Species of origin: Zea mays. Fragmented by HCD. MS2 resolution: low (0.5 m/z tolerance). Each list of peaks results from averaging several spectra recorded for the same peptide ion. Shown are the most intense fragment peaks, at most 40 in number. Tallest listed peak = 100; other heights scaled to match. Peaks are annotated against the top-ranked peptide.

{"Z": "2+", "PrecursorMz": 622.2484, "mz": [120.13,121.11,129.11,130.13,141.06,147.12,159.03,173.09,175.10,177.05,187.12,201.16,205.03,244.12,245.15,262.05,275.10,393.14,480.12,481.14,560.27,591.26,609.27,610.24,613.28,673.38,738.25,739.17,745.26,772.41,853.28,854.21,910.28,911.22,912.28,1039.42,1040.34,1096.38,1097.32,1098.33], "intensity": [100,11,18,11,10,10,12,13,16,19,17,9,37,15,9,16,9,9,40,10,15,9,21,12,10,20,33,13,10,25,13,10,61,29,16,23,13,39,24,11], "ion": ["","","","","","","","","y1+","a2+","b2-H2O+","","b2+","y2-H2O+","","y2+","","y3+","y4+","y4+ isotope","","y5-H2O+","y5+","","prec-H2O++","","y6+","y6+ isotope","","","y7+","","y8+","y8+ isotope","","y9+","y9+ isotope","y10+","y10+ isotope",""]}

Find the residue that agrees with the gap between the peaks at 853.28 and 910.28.
A difference of 57.00 is observed; it matches glycine (G), residue mass 57.02.

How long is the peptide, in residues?
Number of residues: 11.

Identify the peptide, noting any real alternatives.
FGEGDEESMSR [99%]

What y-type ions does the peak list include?
y1, y2, y3, y4, y5, y6, y7, y8, y9 and y10.